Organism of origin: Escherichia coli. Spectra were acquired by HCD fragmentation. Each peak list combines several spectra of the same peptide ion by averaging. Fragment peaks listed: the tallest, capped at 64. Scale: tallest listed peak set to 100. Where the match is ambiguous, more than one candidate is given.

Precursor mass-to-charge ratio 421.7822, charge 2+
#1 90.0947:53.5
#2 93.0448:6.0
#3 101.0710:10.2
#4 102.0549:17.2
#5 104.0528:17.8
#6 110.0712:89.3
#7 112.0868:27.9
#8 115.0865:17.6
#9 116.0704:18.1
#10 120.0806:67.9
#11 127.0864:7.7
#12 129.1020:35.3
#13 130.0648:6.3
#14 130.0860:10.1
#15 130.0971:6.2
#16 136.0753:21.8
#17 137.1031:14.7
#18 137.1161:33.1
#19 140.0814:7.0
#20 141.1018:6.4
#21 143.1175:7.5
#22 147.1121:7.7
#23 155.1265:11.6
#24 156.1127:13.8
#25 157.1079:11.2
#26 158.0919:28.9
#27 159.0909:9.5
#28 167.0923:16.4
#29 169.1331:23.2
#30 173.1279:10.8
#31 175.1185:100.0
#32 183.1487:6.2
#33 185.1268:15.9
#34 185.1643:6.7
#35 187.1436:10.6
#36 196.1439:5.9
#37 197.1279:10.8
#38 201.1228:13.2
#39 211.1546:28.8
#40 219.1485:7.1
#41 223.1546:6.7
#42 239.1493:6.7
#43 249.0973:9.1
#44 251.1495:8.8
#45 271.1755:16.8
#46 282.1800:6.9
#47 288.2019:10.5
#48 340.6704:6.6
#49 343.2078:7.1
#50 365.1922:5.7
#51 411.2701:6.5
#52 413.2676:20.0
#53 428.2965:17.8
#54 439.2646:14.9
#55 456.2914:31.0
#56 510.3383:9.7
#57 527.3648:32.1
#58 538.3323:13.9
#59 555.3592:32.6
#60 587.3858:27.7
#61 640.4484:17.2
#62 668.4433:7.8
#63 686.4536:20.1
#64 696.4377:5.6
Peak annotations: {"y1 +R": 175.1185, "y2 +L": 288.2019, "y5 +SLV": 587.3858, "y6 +V": 686.4536, "b3 +RVS": 343.2078, "b4 +L": 456.2914, "b5 +V": 555.3592, "b6 +L": 668.4433, "y1-H2O": 157.1079, "y1-NH3": 158.0919, "y2-NH3": 271.1755, "b2-NH3": 239.1493, "b4-NH3": 439.2646, "b5-NH3": 538.3323, "a4": 428.2965, "a5": 527.3648, "a6": 640.4484, "parent-NH3 2+": 413.2676, "R-NH3 immonium": 112.0868}
Best hit: RVSLVLR
How sure: very strong
Species: Escherichia coli
Order not fixed by the main ion series: none